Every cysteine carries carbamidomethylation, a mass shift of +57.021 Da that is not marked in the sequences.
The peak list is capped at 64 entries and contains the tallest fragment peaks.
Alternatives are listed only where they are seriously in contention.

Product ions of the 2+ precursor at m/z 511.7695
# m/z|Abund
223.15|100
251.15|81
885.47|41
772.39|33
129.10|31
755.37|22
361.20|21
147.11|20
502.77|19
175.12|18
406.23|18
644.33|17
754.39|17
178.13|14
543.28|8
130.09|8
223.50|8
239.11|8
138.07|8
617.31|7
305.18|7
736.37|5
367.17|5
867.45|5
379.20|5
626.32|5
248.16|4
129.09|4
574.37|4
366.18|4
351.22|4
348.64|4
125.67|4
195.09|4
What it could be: {"HLQTHTGTK": "99%"}
Modified residues: none
Monoisotopic mass: 1021.5305 Da
Mass error: -5.9 ppm
Intensity explained: 86%
Bonds covered: 8 of 8
Species: Mus musculus
Observed mass: 1021.524 Da
Peaks accounted for: 129.10 [y1-H2O], 130.09 [y1-NH3], 147.11 [y1], 223.15 [a2], 239.11 [internal-TH], 248.16 [y2], 251.15 [b2], 305.18 [y3], 351.22 [a3], 361.20 [b3-H2O], 367.17 [internal-QTH], 379.20 [b3], 406.23 [y4], 502.77 [parent-H2O++], 543.28 [y5], 617.31 [b5], 626.32 [y6-H2O], 644.33 [y6], 754.39 [y7-H2O], 755.37 [y7-NH3], 772.39 [y7], 867.45 [y8-H2O], 885.47 [y8]

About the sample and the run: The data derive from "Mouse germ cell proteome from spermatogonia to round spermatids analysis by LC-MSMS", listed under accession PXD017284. Source species: Mus musculus. Digestion enzyme: trypsin. Fragmentation by HCD; spectra measured on Q Exactive HF.